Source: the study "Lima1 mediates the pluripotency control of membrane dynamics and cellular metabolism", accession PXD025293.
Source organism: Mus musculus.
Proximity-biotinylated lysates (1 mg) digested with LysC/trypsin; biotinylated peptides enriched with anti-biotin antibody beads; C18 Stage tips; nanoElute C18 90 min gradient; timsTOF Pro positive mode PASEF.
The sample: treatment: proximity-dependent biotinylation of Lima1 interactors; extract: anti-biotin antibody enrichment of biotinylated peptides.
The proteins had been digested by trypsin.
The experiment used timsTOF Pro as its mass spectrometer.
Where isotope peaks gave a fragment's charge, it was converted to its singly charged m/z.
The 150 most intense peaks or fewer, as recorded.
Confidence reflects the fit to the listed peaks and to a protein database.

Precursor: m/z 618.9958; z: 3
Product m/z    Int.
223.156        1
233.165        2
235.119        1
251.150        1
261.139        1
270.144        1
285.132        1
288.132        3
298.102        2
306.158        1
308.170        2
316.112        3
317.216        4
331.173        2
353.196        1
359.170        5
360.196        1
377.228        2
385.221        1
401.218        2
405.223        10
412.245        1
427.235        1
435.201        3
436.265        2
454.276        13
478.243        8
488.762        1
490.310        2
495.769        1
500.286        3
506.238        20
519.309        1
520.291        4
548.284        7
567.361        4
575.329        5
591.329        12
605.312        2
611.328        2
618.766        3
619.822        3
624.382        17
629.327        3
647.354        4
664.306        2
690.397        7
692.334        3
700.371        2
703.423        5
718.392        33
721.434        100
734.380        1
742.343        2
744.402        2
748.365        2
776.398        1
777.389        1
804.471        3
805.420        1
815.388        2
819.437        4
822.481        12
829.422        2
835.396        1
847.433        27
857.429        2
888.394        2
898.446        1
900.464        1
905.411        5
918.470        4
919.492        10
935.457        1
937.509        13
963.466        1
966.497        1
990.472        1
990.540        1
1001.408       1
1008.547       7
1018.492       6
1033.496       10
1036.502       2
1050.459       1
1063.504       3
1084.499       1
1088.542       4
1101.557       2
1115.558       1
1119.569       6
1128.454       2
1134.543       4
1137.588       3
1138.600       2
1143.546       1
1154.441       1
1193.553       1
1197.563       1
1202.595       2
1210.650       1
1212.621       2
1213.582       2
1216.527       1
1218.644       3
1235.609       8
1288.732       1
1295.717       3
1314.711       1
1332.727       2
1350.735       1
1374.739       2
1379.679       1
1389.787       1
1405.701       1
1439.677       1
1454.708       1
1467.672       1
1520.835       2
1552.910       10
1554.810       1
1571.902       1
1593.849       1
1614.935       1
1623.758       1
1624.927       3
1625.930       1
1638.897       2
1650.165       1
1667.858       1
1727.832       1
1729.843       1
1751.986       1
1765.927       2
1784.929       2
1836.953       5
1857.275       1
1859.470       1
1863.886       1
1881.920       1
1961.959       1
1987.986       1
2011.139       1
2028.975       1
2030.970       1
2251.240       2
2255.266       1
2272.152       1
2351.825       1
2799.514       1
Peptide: AFT[Dehydrated]GFIVEADTPGIHIGK
Est. probability: 80%
Also possible: n/a
Measured neutral mass: 1853.966 Da
Ion assignments:
* 317.216 = y3
* 454.276 = y4
* 567.361 = y5
* 624.382 = y6
* 721.434 = y7
* 822.481 = y8
* 937.509 = y9
* 1008.547 = y10
* 1137.588 = y11
* 359.170 = b4
* 506.238 = b5
* 718.392 = b7
* 847.433 = b8
* 918.470 = b9
* 1033.496 = b10
* 1134.543 = b11
* 436.265 = y4-H2O
* 804.471 = y8-H2O
* 919.492 = y9-H2O
* 990.540 = y10-H2O
* 495.769 = y10-H2O^2
* 1119.569 = y11-H2O
* 1218.644 = y12-H2O
* 1765.927 = y17-H2O
* 829.422 = b8-H2O
* 900.464 = b9-H2O
* 1213.582 = b12-H2O
* 478.243 = a5
* 690.397 = a7
* 819.437 = a8
* 223.156 = internal-IH-CO
* 251.150 = internal-IH
* 288.132 = internal-FT[Dehydrated]G
* 298.102 = internal-EAD-H2O
* 308.170 = internal-GIH
* 316.112 = internal-EAD
* 401.218 = internal-T[Dehydrated]GFI
* 405.223 = internal-PGIH
* 435.201 = internal-FT[Dehydrated]GF
* 575.329 = internal-PGIHIG
* 1138.600 = y11 iso1